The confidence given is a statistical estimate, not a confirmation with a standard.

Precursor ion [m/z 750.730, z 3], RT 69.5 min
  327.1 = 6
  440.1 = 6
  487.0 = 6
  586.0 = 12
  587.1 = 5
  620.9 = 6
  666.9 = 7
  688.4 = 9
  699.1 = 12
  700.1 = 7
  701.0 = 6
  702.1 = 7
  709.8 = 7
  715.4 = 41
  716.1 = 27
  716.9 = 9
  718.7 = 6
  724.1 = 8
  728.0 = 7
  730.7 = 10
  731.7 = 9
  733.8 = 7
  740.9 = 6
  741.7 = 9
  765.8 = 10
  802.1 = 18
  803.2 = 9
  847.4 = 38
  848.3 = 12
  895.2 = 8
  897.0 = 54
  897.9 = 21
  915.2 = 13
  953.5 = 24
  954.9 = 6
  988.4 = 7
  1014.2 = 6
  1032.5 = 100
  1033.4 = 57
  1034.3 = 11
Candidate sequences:
1) SVSAIVYVVDAADRDNISISR [almost certain]
Formula: C96H160N28O34
Calculated monoisotopic mass: 2249.1652 Da
Cleavages seen: 8 of 20
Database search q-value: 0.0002
Residues the ladder does not order: S1-V2, S3-A4, D10-R14, D15-I17, S18-R21
Peak assignments: b4-H2O+ at 327.1; y12++ at 666.9; b14-H2O++ or b14-NH3++ at 715.4; b14++ at 724.1; y14++ at 765.8; y15++ at 847.4; b17++ at 895.2; y16++ at 897.0; y17++ at 953.5; y19++ at 1032.5

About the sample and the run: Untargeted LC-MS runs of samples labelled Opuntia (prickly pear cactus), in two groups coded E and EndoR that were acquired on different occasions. The protein sample was treated with trypsin for digestion. Peptide fragmentation: CID. Expect fragment mass errors of up to 0.5 m/z.